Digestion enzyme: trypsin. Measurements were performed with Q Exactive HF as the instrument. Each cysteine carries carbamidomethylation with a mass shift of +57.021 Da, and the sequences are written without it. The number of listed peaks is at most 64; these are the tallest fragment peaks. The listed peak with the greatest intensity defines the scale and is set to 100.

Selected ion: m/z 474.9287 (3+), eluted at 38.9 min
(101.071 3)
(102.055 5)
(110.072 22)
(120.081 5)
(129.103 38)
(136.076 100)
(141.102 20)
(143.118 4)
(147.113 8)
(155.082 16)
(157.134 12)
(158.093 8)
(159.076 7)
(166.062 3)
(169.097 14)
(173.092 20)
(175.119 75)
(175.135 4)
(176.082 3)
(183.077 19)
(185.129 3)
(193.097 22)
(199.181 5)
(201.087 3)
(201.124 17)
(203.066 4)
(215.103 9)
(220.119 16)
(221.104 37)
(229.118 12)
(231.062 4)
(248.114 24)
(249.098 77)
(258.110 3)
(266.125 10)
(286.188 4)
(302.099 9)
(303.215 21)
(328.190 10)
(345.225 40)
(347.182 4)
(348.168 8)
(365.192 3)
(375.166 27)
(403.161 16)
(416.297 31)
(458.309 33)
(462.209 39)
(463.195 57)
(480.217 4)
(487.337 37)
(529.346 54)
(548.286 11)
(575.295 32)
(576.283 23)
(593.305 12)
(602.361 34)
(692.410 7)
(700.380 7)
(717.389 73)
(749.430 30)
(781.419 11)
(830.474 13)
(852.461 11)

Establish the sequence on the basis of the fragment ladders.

Precursor m/z = 474.9287, charge = 3+, neutral mass = 1421.764 Da.

Stepping through the y ions from the C-terminus, beginning from water plus a proton (19.018):
y1 175.119: +156.101 = R
y2 303.215: +128.096 = K
y3 416.297: +113.082 = L/I
y4 487.337: +71.040 = A
y5 602.361: +115.024 = D
y6 717.389: +115.028 = D
y7 830.474: +113.085 = L/I
What remains between the final y ion and the whole peptide (MH+)? 592.30 = a gap that this step does not resolve

Start at 1.007 (a proton) and follow the b series from the N-terminus:
b2 266.125: +265.118 = a mass that would fit H + Q
b3 365.192: +99.067 = V
b4 480.217: +115.025 = D
b5 593.305: +113.088 = L/I

Partial sequence: <gap 265.118>VDLLDDALKR. L = Leu or Ile.

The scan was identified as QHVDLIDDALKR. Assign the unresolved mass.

265.118 Da is QH, whose residues add up to 265.117.
Its calculated mass is 1421.763 Da, and the precursor gives 1421.764.

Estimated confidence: firm, 99%
Annotated peaks:
* 101.071 = a1
* 110.072 = H immonium
* 157.134 = int. AL-CO
* 158.093 = y1-NH3
* 175.119 = y1
* 185.129 = int. AL
* 201.124 = int. DL-CO
* 203.066 = int. DD-CO
* 215.103 = int. VD
* 229.118 = int. DL
* 231.062 = int. DD
* 248.114 = b2-H2O
* 249.098 = b2-NH3
* 266.125 = b2
* 286.188 = y2-NH3
* 302.099 = int. DDA
* 303.215 = y2
* 347.182 = b3-H2O
* 348.168 = b3-NH3
* 365.192 = b3
* 416.297 = y3
* 462.209 = b4-H2O
* 463.195 = b4-NH3
* 480.217 = b4
* 487.337 = y4
* 575.295 = b5-H2O
* 576.283 = b5-NH3
* 593.305 = b5
* 602.361 = y5
* 717.389 = y6
* 830.474 = y7